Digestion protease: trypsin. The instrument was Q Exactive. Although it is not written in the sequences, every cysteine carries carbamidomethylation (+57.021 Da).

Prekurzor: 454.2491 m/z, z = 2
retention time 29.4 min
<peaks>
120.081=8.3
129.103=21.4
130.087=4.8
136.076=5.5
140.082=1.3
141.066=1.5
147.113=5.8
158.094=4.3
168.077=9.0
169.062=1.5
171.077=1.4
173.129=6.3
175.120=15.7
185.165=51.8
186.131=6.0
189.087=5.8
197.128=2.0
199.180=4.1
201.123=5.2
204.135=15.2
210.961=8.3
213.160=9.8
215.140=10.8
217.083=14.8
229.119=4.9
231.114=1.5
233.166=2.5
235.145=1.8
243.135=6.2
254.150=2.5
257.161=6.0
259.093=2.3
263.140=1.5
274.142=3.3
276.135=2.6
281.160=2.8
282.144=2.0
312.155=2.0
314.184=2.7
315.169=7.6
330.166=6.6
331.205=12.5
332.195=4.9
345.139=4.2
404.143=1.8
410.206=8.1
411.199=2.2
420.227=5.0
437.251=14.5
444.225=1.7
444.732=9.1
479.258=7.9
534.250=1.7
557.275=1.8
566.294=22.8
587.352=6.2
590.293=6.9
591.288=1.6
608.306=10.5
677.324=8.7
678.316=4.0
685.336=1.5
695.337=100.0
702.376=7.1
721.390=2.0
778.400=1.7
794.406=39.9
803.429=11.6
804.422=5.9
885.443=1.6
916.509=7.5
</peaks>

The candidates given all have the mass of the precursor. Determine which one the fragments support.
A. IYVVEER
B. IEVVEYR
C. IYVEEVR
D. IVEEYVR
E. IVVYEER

D

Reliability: 0.99
Ion assignments:
* 136.076 = Imm-Y
* 158.094 = y1-NH3+
* 175.120 = y1+
* 185.165 = a2+
* 213.160 = b2+
* 229.119 = int. VE
* 235.145 = int. YV-CO
* 257.161 = y2-NH3+
* 259.093 = int. EE
* 263.140 = int. YV
* 420.227 = y3-NH3+
* 437.251 = y3+
* 566.294 = y4+
* 677.324 = y5-H2O+
* 678.316 = y5-NH3+
* 695.337 = y5+
* 794.406 = y6+
Probably co-isolated: ISEILTDGAKPSK, 3+, precursor 453.59. Ions: y1+ 147.113, b2+ 201.123, b3+ 330.166, y6+ 587.352, y7+ 702.376, y8+ 803.429, y9+ 916.509